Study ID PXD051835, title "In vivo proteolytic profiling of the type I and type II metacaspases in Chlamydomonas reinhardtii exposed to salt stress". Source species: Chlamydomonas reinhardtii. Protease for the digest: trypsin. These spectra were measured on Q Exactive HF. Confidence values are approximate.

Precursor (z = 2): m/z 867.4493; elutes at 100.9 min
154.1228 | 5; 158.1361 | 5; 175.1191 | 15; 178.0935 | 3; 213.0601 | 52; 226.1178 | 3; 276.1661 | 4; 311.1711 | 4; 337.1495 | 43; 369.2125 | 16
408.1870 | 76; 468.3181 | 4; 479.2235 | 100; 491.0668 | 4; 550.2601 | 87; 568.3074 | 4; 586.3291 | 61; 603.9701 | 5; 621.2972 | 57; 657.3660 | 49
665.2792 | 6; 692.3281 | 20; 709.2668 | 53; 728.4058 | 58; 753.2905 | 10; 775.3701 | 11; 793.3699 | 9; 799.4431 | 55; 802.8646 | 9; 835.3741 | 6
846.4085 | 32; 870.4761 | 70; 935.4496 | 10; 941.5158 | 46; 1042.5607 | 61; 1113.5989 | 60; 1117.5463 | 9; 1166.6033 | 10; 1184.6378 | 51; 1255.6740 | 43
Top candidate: (pyro)-QPQAAAAATAAAAAPAAATR
ID confidence: 0.99
Modifications: cyclisation to pyroglutamate on the N-terminus
Molecular formula: C73H120N24O25
Precursor mass error: -0.9 ppm
Matched intensity: 83%
Bonds covered: 14 of 19
Protein match: Uncharacterized protein (CHLRE_07g316800v5, A0A2K3DIQ1)
Protein positions: 91-110
Species: Chlamydomonas reinhardtii
Neutral mass: 1732.884 Da
Order not fixed by the main ion series: Q1-Q3, P15-A18
Annotation:
| m/z | ion |
|---|---|
| 175.1191 | y_1 |
| 276.1661 | y_2 |
| 586.3291 | y_6 |
| 657.3660 | y_7 |
| 728.4058 | y_8 |
| 799.4431 | y_9 |
| 870.4761 | y_10 |
| 941.5158 | y_11 |
| 1042.5607 | y_12 |
| 1113.5989 | y_13 |
| 1184.6378 | y_14 |
| 1255.6740 | y_15 |
| 337.1495 | b_3 |
| 408.1870 | b_4 |
| 479.2235 | b_5 |
| 550.2601 | b_6 |
| 621.2972 | b_7 |
| 692.3281 | b_8 |
| 935.4496 | b_11 |
| 775.3701 | b_9-H2O |
| 846.4085 | b_10-H2O |
| 226.1178 | int PQ |
| 311.1711 | int AAAP |